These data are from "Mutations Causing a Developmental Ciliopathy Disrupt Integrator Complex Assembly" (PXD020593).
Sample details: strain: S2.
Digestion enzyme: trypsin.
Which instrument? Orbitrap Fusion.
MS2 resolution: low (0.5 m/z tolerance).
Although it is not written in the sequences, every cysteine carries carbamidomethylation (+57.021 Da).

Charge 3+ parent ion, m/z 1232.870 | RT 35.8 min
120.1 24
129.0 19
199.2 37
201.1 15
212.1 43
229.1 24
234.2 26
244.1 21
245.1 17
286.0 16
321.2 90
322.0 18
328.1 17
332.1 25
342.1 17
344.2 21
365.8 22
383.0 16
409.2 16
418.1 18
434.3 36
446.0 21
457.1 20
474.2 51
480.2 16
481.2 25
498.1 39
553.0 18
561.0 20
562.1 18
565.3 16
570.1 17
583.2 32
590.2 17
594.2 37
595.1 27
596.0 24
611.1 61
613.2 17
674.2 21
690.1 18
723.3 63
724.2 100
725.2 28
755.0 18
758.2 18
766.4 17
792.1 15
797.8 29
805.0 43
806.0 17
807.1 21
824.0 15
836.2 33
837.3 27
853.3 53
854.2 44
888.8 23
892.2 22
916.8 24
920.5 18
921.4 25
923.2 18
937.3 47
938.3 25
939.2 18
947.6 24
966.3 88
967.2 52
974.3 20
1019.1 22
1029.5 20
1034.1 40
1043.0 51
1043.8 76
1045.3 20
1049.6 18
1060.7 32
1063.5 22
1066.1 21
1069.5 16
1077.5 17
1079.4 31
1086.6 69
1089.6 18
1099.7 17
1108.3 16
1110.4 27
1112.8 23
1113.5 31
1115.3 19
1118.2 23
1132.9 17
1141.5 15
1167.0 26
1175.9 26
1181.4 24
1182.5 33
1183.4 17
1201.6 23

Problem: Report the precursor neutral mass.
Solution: The expression (m/z − 1.00728) × 3 evaluates to 3695.588 Da.

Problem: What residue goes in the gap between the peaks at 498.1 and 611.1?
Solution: It works out to 113.0, which fits leucine or isoleucine (L/I) (residue mass 113.1).

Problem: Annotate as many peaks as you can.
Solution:
| m/z | ion |
|---|---|
| 234.2 | y2 |
| 321.2 | y3 |
| 434.3 | y4 |
| 594.2 | y5 |
| 723.3 | y6 |
| 836.2 | y7 |
| 1181.4 | y10 |
| 1043.0 | y18 2+ |
| 1086.6 | y19 2+ |
| 498.1 | b4 |
| 611.1 | b5 |
| 724.2 | b6 |
| 853.3 | b7 |
| 966.3 | b8 |
| 1079.4 | b9 |
| 1043.8 | b18 2+ |
| 129.0 | y1-H2O |
| 937.3 | y8 or y16 2+ |
| 120.1 | immonium F |
| 725.2 | b6 isotope |
| 967.2 | b8 isotope |

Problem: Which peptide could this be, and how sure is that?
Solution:
1. NMDHIIEILDDSESPNFDSEDVDETIECISSK (99%)